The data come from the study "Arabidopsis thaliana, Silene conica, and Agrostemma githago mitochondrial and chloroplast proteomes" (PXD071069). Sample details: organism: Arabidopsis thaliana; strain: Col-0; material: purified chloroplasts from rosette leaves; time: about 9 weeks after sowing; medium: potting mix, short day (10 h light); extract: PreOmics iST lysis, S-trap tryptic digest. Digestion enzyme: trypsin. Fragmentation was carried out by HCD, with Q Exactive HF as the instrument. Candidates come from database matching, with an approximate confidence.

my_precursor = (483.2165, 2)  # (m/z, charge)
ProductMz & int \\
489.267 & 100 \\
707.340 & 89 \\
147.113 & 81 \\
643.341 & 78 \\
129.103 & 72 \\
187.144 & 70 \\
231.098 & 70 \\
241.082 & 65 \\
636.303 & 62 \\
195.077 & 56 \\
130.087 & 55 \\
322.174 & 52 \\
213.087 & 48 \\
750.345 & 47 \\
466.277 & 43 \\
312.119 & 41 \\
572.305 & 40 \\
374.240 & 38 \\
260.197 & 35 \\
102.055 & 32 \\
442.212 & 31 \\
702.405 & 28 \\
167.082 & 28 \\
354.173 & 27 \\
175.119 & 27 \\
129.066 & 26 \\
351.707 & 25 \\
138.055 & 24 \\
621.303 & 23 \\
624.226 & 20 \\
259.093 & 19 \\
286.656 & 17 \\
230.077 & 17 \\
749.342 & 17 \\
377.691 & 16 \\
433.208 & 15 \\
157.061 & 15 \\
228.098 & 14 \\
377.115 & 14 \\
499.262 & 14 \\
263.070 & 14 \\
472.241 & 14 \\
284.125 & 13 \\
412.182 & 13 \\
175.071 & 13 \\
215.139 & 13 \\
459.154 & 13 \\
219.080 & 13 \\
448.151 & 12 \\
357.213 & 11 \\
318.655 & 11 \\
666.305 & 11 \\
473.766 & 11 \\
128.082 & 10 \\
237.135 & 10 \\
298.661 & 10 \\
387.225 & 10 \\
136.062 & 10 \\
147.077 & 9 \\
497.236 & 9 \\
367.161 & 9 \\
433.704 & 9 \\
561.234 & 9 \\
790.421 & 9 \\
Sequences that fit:
1. EEAM[Oxidation]DNLK	secure
Modified residues: oxidation on M4 | Elemental formula: C38H64N10O17S | Precursor error: +1.3 ppm | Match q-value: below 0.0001 | Neutral mass: 964.418 Da | Order not fixed by the main ion series: none
What each peak is:
a1	102.055
y1-H2O	129.103
y1-NH3	130.087
y1	147.113
int. AM[Oxidation]	219.080
int. DN	230.077
a2	231.098
b2-H2O	241.082
b2	259.093
y2	260.197
int. M[Oxidation]D	263.070
y5-CH4SO++	286.656
b3-H2O	312.119
y5++	318.655
y6-CH4SO++	322.174
y6++	354.173
y3-NH3	357.213
y3	374.240
int. M[Oxidation]DN	377.115
int. AM[Oxidation]DN	448.151
b4-H2O	459.154
y4-NH3	472.241
y4	489.267
y5-CH4SO	572.305
y5	636.303
y6-CH4SO	643.341
y6	707.340